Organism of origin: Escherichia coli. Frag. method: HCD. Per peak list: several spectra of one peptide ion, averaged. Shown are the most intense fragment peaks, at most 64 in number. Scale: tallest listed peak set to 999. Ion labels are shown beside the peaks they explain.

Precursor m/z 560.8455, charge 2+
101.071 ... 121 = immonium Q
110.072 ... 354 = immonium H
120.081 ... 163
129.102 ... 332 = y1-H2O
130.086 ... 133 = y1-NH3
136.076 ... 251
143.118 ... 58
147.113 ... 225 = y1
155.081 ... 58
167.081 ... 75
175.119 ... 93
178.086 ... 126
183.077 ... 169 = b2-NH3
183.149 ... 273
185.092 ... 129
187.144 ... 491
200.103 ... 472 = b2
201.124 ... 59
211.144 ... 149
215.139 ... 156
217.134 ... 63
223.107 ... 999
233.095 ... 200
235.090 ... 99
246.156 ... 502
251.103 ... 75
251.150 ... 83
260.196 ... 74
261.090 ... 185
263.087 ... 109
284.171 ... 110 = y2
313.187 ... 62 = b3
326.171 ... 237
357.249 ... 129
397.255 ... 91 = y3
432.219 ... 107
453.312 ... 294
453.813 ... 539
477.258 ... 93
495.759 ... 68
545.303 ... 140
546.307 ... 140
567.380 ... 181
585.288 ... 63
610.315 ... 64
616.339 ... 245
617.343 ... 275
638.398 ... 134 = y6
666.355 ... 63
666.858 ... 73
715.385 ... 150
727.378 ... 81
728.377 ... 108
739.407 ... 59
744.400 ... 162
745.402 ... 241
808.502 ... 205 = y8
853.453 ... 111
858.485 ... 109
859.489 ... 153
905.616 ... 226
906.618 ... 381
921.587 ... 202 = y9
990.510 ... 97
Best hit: AQLGIALGLHK
Est. probability: 0.99
Formula: C51H89N15O13; Cleavages seen: 6 of 10; Protein match: Translocation and assembly module subunit TamA (tamA, P0ADE4); Protein's organism: Escherichia coli; Order not fixed by the main ion series: A1-Q2, G4-I5, A6-G8